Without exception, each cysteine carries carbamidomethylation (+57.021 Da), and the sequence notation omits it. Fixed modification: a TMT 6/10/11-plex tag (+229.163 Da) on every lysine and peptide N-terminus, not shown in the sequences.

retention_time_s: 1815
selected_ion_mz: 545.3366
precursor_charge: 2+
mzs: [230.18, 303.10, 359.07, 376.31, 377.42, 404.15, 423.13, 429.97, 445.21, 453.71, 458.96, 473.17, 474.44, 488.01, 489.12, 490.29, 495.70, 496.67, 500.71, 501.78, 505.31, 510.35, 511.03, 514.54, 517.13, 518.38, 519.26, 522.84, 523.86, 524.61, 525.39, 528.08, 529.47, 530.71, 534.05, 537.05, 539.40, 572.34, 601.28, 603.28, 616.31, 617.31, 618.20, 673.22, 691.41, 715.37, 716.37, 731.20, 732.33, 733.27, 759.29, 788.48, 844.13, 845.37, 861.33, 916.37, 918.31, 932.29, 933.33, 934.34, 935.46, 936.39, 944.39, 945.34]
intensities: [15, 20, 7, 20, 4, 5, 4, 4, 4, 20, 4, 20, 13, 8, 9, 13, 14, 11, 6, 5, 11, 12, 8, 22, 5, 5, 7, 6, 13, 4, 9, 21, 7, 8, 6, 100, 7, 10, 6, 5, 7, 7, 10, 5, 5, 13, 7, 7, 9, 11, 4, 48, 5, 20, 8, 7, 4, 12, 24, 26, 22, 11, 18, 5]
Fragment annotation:
y1: 376.31
y1 13C: 377.42
b3: 473.17
Sequence: SGVGPSK (confidence 40%)
Neutral mass: 1088.659 Da

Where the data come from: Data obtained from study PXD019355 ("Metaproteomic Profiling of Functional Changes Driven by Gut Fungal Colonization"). The material is from Mus musculus. Conditions of this sample: material: jejunal tissue. Enzymatic digestion was performed using trypsin. Fragmentation was carried out by CID, with Orbitrap Fusion Lumos as the instrument. MS2 resolution: low (0.5 m/z tolerance).